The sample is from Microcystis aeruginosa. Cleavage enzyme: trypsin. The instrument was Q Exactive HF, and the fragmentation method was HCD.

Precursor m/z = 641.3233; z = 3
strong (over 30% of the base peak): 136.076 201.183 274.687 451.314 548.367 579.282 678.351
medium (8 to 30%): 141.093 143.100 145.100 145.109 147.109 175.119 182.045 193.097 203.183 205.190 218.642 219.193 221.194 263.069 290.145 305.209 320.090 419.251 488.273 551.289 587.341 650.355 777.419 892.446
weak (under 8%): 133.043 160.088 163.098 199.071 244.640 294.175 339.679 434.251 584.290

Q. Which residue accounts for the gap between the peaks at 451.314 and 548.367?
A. A difference of 97.053 is observed; it matches proline (P), residue mass 97.053.

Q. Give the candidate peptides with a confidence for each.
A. (+304.21)-NC(+57.02)VVDM(+15.99)GYDPK(+304.21), probability 0.99

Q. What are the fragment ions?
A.
133.043: imm C(cam)
136.076: imm Y
263.069: DM(+15.99) internal
274.687: y2(2+)
305.209: tag ion
320.090: DM(+15.99)G internal
419.251: b1
451.314: y1
548.367: y2
551.289: a2
579.282: b2
650.355: a3
678.351: b3
777.419: b4
892.446: b5

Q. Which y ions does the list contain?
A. y1 and y2.

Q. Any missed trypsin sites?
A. Missed cleavages: none.